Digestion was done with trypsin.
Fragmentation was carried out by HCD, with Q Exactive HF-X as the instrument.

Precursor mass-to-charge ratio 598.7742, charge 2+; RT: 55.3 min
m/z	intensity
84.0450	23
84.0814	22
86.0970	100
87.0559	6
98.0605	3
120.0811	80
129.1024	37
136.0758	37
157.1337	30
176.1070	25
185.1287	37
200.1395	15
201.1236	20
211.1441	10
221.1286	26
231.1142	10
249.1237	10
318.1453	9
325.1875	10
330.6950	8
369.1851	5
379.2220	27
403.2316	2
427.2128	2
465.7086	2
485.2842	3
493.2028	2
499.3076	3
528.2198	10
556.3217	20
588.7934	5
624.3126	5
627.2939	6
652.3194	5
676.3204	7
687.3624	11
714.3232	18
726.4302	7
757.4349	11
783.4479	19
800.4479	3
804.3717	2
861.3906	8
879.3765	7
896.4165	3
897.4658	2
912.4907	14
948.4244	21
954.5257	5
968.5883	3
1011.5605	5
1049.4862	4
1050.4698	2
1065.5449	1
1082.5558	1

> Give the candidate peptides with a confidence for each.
{"FTSFSVYCSR": "confident"}

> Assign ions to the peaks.
imm(F) 120.0811, imm(Y) 136.0758, a2 221.1286, y8 948.4244, y6 714.3232, b2 249.1237, y4 528.2198, b2-H2O 231.1142, b3-H2O 318.1453, y7 861.3906, y5 627.2939, y9 1049.4862, y8-H2O++ 465.7086
Likely co-fragmented peptide: GMQGPPHPHGIQGGPASQGIQGPLMGLNPR (5+, m/z 598.10): y5 556.3217, y6 687.3624, y7 800.4479, y9 954.5257